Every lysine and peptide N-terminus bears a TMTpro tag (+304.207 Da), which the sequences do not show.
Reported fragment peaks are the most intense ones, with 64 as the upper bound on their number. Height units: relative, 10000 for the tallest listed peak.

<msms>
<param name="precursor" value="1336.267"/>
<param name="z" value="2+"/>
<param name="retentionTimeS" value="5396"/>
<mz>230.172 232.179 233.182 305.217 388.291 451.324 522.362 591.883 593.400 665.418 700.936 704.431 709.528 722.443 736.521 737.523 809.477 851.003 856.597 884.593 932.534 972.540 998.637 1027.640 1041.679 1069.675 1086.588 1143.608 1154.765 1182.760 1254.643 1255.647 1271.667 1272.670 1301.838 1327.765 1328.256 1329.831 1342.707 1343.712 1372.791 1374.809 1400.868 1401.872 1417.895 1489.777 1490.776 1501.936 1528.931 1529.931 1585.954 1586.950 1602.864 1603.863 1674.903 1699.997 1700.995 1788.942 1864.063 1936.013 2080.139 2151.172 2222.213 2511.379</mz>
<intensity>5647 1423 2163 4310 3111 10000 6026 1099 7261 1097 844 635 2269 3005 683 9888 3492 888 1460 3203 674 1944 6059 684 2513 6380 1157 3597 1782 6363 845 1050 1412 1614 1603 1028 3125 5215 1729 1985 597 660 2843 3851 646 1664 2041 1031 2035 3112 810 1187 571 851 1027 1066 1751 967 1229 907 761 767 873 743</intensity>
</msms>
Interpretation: KFNALFAQGNYSEAAK
Confidence: almost certain, 99%
Matched intensity: 81%
Bonds covered: 15 of 15
Neutral mass: 2670.519 Da
Peak assignments:
305.217  tag ion
451.324  y1
522.362  y2
593.400  y3
704.431  y4-H2O
709.528  a1
722.443  y4
737.523  b1
809.477  y5
856.597  a2
884.593  b2
972.540  y6
998.637  b3
1041.679  a4
1069.675  b4
1086.588  y7
1143.608  y8
1154.765  a5
1182.760  b5
1254.643  y9-NH3
1255.647  y9-NH3 M+1
1271.667  y9
1272.670  y9 M+1
1301.838  a6
1327.765  precursor-NH3++
1328.256  precursor-NH3++ M+1
1329.831  b6
1342.707  y10
1343.712  y10 M+1
1400.868  b7
1401.872  b7 M+1
1489.777  y11
1490.776  y11 M+1
1528.931  b8
1529.931  b8 M+1
1585.954  b9
1586.950  b9 M+1
1602.864  y12
1603.863  y12 M+1
1699.997  b10
1700.995  b10 M+1

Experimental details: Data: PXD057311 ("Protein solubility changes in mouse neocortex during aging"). The material is from Mus musculus. The sample: run type: fraction series; material: neocortex; fraction: basic pH fraction 42. The proteins were cleaved with trypsin. These are HCD spectra acquired on Orbitrap Exploris 480.